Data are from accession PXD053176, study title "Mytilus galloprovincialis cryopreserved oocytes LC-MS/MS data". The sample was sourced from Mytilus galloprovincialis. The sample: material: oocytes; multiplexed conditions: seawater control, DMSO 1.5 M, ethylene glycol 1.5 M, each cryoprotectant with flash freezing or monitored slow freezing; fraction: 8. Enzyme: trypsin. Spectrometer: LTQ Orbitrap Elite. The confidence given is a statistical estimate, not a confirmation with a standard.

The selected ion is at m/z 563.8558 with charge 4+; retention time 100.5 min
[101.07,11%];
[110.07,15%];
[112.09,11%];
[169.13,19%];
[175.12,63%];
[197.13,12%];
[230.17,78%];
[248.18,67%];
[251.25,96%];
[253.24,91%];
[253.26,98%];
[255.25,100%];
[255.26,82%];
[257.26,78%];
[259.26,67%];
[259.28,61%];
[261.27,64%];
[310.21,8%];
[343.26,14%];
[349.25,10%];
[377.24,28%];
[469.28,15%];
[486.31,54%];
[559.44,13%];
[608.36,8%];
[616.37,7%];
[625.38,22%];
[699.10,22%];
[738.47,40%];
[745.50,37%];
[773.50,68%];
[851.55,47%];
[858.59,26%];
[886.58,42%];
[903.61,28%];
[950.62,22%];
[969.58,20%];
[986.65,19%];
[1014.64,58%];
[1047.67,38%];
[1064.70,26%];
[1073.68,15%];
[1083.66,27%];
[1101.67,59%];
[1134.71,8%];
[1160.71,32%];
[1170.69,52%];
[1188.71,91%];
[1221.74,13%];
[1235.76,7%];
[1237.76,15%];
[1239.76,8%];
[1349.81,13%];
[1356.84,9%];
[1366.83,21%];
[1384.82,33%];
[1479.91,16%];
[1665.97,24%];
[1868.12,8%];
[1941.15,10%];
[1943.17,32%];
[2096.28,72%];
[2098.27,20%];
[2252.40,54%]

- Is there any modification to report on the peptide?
  Reportable modification: yes; a TMT 6/10/11-plex tag on the N-terminus and a TMT 6/10/11-plex tag on K1.

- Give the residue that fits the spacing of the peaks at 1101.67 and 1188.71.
  The spacing of 87.04 matches serine (S), whose residue mass is 87.03.

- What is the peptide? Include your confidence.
  (+229.16)-K(+229.16)GELQSSPVLIRPTLR
Confidence: 99%

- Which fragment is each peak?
  y1	175.12
y4	486.31
y9	1064.70
y12	1366.83
y13	1479.91
y15	1665.97
b3	773.50
b4	886.58
b5	1014.64
b6	1101.67
b7	1188.71
b9	1384.82
y4-17	469.28
y5-17	625.38
y6-17	738.47
y7-17	851.55
y8-17	950.62
y9-17	1047.67
y10-17	1134.71
y11-17	1221.74
y12-17	1349.81
b6-18	1083.66
b7-18	1170.69
a1	559.44
a3	745.50
a4	858.59
a5	986.65
a6	1073.68
a7	1160.71
a9	1356.84
p	2252.40
internal-PVL	310.21
imm Q	101.07
imm R-17	112.09
cleaved tag	230.17

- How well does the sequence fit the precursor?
  Using the theoretical m/z of 563.8518, one obtains an error of +7.1 ppm.